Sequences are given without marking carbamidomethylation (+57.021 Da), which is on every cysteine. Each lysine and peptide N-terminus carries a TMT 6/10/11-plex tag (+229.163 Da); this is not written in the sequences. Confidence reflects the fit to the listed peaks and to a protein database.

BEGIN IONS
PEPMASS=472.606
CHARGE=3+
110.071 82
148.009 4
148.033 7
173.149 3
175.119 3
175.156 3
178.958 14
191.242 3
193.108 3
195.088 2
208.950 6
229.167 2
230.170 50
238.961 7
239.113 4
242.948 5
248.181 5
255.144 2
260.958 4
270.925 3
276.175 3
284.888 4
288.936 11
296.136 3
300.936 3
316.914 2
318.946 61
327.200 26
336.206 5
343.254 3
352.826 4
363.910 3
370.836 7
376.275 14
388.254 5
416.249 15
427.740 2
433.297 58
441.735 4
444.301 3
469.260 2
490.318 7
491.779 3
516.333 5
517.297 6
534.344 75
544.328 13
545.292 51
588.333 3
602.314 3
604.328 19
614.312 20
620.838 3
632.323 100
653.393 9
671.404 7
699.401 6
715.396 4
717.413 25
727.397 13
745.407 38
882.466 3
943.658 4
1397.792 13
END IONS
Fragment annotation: {"y1 +K": 376.275, "y2 +G": 433.297, "y3 +T": 534.344, "y4 +H": 671.404, "y4^2": 336.206, "b1 +W": 416.249, "b2 +E": 545.292, "b3 +S": 632.323, "b4 +L": 745.407, "b5 +H": 882.466, "b5^2": 441.735, "y3-H2O": 516.333, "y4-H2O": 653.393, "y4-H2O^2": 327.200, "y7-H2O^2": 491.779, "b3-H2O": 614.312, "b4-H2O": 727.397, "a1": 388.254, "a2": 517.297, "a3": 604.328, "a4": 717.413, "HT internal": 239.113, "HTG internal": 296.136, "immonium H": 110.071, "whole tag": 230.170}
Top candidate: WESLHTGK
Match probability: 99%
Alternatives: none
Modified residues: only the fixed ones
Molecular formula: C59[13C]8H104N14[15N]2O17
Theoretical neutral mass: 1414.7974 Da
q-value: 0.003
Protein: Thyroid hormone receptor-associated protein 3 (Thrap3, Q569Z6)
Position in protein: 469-476
Neutral mass: 1414.796 Da
Residues the ladder does not order: none

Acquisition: Derived from Mus musculus. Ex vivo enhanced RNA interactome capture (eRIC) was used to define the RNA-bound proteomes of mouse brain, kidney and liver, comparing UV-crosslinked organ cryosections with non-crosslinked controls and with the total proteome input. Sample details: strain: C57BL/6J; genotype: wild type. The protease here was trypsin. The instrument used was Orbitrap Fusion Lumos.